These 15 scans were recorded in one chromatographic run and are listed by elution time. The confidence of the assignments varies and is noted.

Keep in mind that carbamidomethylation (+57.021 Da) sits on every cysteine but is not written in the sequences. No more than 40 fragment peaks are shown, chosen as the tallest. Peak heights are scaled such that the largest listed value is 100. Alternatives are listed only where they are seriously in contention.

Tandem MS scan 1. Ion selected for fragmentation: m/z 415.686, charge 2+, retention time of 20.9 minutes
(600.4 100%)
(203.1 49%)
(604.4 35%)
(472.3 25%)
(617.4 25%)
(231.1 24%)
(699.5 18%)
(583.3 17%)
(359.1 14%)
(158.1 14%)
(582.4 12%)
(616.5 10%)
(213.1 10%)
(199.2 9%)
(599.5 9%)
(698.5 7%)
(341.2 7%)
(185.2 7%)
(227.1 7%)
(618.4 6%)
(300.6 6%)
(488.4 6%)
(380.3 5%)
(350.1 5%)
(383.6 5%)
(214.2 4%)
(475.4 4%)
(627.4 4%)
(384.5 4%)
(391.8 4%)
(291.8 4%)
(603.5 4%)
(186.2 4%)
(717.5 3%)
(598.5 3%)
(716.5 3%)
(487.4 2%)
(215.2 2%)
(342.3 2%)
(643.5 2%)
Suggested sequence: MVQMHAN
Certainty: almost certain
Competing matches: none found
Calculated mass: 829.3575 Da; Cleavages seen: 5 of 6; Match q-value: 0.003; Peptide ends: one end was not made by the enzyme; Order taken from the database: M4-H5
Matched peaks: 472.3 [y4], 600.4 [y5], 699.5 [y6], 231.1 [b2], 359.1 [b3], 627.4 [b5], 698.5 [b6], 583.3 [y5-NH3], 213.1 [b2-H2O], 203.1 [a2]

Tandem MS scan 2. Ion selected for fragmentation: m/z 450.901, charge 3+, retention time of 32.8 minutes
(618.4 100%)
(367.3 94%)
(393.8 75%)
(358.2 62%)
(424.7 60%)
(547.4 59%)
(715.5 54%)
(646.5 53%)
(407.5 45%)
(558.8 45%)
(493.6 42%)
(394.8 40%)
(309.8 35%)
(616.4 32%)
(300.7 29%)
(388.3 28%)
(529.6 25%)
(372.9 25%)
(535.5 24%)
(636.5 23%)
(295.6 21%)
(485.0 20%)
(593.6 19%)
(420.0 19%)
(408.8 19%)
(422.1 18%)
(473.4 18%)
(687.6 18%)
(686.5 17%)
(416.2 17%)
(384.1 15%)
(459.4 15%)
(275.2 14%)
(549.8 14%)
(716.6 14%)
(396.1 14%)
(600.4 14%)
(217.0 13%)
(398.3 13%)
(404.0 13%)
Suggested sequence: TN(+0.98)KSDAPTFIGAK
Certainty: highly likely
Competing matches: none found
Calculated mass: 1349.6827 Da; Cleavages seen: 7 of 12; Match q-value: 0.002; Order taken from the database: T1-S4, G11-K13
Matched peaks: 275.2 [y3], 388.3 [y4], 535.5 [y5], 636.5 [y6], 367.3 [y7^2], 217.0 [b4^2], 547.4 [b5], 618.4 [b6], 309.8 [b6^2], 715.5 [b7], 358.2 [b7^2], 408.8 [b8^2], 600.4 [b6-H2O], 473.4 [b9-H2O^2], 716.6 [b7+i]

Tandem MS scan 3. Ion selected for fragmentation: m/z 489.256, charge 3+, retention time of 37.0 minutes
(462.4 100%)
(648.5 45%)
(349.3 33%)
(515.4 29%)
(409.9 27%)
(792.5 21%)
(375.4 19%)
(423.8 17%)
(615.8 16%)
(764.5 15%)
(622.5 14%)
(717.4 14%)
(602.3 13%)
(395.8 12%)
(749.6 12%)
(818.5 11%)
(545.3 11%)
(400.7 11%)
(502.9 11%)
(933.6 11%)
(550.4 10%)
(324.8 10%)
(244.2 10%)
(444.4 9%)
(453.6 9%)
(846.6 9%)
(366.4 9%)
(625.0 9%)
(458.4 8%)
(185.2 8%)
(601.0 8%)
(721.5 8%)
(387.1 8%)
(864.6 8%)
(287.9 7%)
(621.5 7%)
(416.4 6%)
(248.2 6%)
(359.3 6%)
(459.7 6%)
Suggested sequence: AKE(+14.02)ATSDTWITTK
Certainty: about even
Competing matches: AK(+14.02)EATSDTWITTK, less likely
The site of the modification is ambiguous.
Matched peaks for the leading candidate: 248.2 [y2], 349.3 [y3], 462.4 [y4], 648.5 [y5], 324.8 [y5^2], 749.6 [y6], 375.4 [y6^2], 864.6 [y7], 515.4 [b5], 602.3 [b6], 717.4 [b7], 359.3 [b7^2], 818.5 [b8], 409.9 [b8^2], 502.9 [b9^2], 444.4 [y4-H2O], 366.4 [y6-H2O^2], 423.8 [y7-H2O^2], 625.0 [y11-H2O^2], 400.7 [b8-H2O^2], 550.4 [b10-H2O^2], 601.0 [b11-H2O^2]

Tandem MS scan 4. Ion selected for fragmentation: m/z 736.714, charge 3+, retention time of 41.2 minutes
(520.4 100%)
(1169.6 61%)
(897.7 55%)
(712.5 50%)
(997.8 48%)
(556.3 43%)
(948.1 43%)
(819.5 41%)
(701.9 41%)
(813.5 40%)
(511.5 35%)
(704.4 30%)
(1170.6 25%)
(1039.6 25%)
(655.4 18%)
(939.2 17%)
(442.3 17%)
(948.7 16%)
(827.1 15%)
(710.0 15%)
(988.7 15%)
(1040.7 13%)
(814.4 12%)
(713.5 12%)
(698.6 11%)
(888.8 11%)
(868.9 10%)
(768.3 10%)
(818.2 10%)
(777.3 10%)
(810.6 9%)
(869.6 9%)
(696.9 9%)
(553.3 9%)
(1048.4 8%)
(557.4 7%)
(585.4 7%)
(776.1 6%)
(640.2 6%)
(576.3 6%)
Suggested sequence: unknown

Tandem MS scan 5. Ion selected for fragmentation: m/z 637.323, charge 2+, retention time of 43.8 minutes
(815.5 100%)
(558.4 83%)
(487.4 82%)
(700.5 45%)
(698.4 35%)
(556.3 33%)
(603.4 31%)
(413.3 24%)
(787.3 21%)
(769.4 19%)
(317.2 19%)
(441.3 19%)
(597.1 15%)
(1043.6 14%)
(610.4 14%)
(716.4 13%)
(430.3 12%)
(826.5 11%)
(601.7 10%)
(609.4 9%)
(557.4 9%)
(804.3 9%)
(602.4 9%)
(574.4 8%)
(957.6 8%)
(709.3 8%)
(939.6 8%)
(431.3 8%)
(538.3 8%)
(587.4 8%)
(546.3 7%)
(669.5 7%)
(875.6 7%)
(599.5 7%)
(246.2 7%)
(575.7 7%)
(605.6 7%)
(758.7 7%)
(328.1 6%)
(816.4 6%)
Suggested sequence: E(+14.02)SDLDAAAGLAAR
Certainty: more likely than not
Competing matches: ESD(+14.02)LDAAAGLAAR, less likely
The site of the modification is ambiguous.
Matched peaks for the leading candidate: 246.2 [y2], 317.2 [y3], 430.3 [y4], 487.4 [y5], 558.4 [y6], 700.5 [y8], 815.5 [y9], 1043.6 [y11], 574.4 [b5], 716.4 [b7], 787.3 [b8], 957.6 [b10], 413.3 [y4-NH3], 328.1 [b3-H2O], 441.3 [b4-H2O], 556.3 [b5-H2O], 698.4 [b7-H2O], 769.4 [b8-H2O], 826.5 [b9-H2O], 939.6 [b10-H2O], 546.3 [a5], 557.4 [b5-H2O+i]

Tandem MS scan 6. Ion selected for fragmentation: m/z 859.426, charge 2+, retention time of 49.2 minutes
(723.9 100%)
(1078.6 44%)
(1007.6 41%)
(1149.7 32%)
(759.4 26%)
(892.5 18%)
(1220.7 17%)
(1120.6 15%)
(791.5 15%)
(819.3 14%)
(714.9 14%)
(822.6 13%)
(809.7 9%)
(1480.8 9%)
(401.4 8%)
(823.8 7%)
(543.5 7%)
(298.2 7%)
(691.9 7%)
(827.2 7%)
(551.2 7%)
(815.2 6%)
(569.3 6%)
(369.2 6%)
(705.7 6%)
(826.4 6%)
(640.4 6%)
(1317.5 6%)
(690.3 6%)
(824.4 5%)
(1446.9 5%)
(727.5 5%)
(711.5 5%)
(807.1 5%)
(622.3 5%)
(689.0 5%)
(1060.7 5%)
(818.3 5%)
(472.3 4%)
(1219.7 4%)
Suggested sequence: AAPEGE(+14.02)AADTTM(+15.99)AALLR
Certainty: more likely than not
Competing matches: AAPE(+14.02)GEAADTTM(+15.99)AALLR, less likely
The site of the modification is ambiguous.
Matched peaks for the leading candidate: 401.4 [y3], 472.3 [y4], 543.5 [y5], 690.3 [y6], 791.5 [y7], 892.5 [y8], 1007.6 [y9], 1078.6 [y10], 1149.7 [y11], 369.2 [b4], 569.3 [b6], 640.4 [b7], 711.5 [b8], 826.4 [b9], 1317.5 [b14], 1060.7 [y10-H2O], 551.2 [b6-H2O], 622.3 [b7-H2O]

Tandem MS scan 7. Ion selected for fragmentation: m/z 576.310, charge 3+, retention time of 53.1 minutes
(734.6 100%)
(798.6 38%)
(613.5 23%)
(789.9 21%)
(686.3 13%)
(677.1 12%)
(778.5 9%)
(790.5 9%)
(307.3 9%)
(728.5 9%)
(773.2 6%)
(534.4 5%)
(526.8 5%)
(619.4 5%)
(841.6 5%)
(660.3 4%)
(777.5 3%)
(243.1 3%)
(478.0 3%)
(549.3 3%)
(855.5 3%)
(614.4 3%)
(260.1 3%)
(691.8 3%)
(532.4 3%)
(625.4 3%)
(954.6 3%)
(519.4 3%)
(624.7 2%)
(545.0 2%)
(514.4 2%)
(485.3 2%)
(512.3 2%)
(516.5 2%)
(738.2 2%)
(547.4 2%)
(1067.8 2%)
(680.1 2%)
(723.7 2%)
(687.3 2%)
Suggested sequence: no reliable match

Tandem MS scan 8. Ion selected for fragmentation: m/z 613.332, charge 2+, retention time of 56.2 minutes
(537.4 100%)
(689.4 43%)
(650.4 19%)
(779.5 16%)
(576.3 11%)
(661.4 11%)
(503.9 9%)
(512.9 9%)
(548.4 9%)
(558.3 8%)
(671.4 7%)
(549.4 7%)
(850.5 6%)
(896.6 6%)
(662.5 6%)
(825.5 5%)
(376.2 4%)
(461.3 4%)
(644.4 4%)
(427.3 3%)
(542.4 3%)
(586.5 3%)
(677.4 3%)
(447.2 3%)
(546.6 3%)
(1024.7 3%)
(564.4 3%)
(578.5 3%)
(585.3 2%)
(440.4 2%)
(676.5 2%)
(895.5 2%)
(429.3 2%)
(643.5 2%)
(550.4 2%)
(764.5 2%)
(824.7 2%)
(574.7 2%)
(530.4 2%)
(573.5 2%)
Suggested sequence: no reliable match

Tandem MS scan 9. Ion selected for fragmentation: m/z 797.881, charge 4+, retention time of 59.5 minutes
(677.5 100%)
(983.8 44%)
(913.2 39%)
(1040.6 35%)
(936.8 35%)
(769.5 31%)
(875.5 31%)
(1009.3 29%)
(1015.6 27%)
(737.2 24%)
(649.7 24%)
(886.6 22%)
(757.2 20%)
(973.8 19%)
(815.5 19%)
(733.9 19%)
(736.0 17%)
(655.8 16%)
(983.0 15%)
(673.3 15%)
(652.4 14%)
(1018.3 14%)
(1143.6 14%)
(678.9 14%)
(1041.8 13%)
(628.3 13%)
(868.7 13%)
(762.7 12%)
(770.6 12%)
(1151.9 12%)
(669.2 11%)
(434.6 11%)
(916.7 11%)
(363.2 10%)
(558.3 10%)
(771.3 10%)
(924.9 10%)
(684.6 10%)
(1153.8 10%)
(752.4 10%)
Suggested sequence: ENHAIGEIRDHLMFGENALGDVGHQGQDK isolated at M+1
Certainty: highly likely
Competing matches: none found
Calculated mass: 3186.4901 Da; Cleavages seen: 9 of 28; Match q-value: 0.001; Order taken from the database: E1-H3, G6-N17, G23-K29
Matched peaks: 769.5 [y7], 868.7 [y8], 983.8 [y9], 1040.6 [y10], 1153.8 [y11], 875.5 [y24^3], 913.2 [y25^3], 936.8 [y26^3], 983.0 [b17^2], 736.0 [b20^3], 752.4 [y7-NH3], 363.2 [b3-H2O], 916.7 [b16-H2O^2], 973.8 [b17-H2O^2], 558.3 [y5-NH3 or y16^3], 1018.3 [b18^2 or y19-H2O^2], 770.6 [y7+i], 1041.8 [y10+i]

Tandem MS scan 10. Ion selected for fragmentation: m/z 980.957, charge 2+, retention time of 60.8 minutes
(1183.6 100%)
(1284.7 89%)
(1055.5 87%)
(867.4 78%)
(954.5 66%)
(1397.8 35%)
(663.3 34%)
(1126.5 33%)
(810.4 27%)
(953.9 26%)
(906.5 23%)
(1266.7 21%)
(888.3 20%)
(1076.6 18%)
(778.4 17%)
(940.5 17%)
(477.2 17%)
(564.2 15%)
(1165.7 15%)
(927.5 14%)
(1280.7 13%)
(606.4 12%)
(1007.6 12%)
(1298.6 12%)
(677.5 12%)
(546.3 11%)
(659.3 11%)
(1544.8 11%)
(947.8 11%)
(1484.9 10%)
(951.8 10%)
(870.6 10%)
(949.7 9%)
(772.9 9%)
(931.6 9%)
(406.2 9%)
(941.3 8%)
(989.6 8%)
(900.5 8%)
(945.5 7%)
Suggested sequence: SN(+0.98)TLFITGATSGFGEACAR
Certainty: highly likely
Competing matches: none found
Calculated mass: 1959.8996 Da; Cleavages seen: 13 of 18; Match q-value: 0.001; Order taken from the database: S1-L4, C17-R19
Matched peaks: 406.2 [y3], 477.2 [y4], 606.4 [y5], 663.3 [y6], 810.4 [y7], 867.4 [y8], 954.5 [y9], 1055.5 [y10], 1126.5 [y11], 1183.6 [y12], 1284.7 [y13], 1397.8 [y14], 1544.8 [y15], 772.9 [y15^2], 564.2 [b5], 677.5 [b6], 778.4 [b7], 906.5 [b9], 1007.6 [b10], 1298.6 [b13], 1484.9 [b15], 546.3 [b5-H2O], 659.3 [b6-H2O], 989.6 [b10-H2O], 1076.6 [b11-H2O], 1280.7 [b13-H2O]

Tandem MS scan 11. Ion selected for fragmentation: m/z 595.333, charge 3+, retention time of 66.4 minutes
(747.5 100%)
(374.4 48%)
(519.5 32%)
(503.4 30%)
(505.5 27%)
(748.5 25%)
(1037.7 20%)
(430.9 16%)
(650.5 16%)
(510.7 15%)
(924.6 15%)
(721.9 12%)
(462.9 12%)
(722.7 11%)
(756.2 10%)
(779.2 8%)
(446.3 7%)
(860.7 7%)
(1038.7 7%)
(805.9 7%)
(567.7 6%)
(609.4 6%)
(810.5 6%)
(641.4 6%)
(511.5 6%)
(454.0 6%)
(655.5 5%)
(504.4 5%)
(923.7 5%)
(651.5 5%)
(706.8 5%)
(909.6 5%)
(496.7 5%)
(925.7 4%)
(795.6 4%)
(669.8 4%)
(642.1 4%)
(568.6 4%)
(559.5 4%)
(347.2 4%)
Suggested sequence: VKNPGLWELPFGVTGR(+14.02)
Certainty: highly likely
Competing matches: none found
Calculated mass: 1782.9781 Da; Cleavages seen: 10 of 15; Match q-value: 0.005; Order taken from the database: V1-K2, P4-L6, T14-R16
Matched peaks: 347.2 [y3], 446.3 [y4], 503.4 [y5], 650.5 [y6], 747.5 [y7], 374.4 [y7^2], 860.7 [y8], 430.9 [y8^2], 721.9 [y13^2], 779.2 [y14^2], 609.4 [b6], 795.6 [b7], 924.6 [b8], 462.9 [b8^2], 1037.7 [b9], 519.5 [b9^2], 641.4 [b11^2], 510.7 [b9-H2O^2 or b9-NH3^2], 504.4 [y5+i], 651.5 [y6+i], 748.5 [y7+i], 925.7 [b8+i], 1038.7 [b9+i]

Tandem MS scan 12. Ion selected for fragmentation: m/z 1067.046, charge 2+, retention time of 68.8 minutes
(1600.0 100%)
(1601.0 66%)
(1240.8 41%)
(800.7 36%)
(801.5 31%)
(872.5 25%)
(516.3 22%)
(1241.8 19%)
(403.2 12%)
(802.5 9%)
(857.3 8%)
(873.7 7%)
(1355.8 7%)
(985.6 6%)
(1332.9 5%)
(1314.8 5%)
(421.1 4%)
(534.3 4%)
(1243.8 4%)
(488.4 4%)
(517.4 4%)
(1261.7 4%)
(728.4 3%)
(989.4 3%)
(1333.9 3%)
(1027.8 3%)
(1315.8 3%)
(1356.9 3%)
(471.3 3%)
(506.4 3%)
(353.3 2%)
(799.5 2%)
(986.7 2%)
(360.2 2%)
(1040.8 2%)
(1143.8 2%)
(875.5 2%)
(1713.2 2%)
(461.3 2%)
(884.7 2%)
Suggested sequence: none found

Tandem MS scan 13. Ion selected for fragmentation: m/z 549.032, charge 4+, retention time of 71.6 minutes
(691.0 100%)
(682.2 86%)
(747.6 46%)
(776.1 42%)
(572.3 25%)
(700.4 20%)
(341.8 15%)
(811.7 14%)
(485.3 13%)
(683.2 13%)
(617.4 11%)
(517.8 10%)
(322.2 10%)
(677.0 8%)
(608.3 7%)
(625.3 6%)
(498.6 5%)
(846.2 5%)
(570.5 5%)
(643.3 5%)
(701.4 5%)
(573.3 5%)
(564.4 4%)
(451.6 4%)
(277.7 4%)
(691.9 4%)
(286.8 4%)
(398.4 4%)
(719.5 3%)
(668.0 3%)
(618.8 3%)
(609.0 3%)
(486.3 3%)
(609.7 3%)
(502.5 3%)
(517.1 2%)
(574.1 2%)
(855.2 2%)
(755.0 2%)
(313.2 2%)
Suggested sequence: unassigned

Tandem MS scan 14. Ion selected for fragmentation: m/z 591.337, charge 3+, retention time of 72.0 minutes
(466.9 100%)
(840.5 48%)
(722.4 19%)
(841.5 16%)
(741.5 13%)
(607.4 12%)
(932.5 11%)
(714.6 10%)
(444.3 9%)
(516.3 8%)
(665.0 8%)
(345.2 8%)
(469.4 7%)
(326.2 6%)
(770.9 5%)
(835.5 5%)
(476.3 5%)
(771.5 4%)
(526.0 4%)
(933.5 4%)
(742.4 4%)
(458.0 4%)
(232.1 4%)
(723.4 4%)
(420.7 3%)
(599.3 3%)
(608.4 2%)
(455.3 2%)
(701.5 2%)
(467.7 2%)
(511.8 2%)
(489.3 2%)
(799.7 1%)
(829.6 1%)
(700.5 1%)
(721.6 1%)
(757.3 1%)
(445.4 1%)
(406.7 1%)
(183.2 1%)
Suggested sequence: no reliable match

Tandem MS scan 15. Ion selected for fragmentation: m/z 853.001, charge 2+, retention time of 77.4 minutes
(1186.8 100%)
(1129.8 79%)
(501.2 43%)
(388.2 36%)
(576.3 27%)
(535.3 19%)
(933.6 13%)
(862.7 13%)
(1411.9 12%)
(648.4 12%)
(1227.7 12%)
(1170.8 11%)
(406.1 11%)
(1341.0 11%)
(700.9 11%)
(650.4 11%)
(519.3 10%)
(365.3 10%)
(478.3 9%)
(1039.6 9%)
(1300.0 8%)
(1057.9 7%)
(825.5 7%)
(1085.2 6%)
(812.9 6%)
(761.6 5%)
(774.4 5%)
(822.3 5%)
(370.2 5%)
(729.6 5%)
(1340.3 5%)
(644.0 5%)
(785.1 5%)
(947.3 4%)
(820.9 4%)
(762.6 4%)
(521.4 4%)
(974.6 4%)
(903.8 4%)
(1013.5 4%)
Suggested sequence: (+27.99)-YITLGPVATLLGLAFK
Certainty: highly likely
Competing matches: none found
Calculated mass: 1703.9862 Da; Cleavages seen: 12 of 15; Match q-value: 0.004; Order taken from the database: Y1-I2, P6-V7, F15-K16
Matched peaks: 365.3 [y3], 478.3 [y4], 535.3 [y5], 648.4 [y6], 761.6 [y7], 862.7 [y8], 933.6 [y9], 1129.8 [y11], 1186.8 [y12], 1300.0 [y13], 650.4 [y13^2], 700.9 [y14^2], 406.1 [b3], 519.3 [b4], 576.3 [b5], 1170.8 [b11], 1227.7 [b12], 1341.0 [b13], 1411.9 [b14], 388.2 [b3-H2O], 501.2 [b4-H2O], 825.5 [b8-H2O], 1039.6 [b10-H2O]

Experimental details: The peptides result from digestion with trypsin. Fragments were measured at unit resolution, so match them within 0.5 m/z.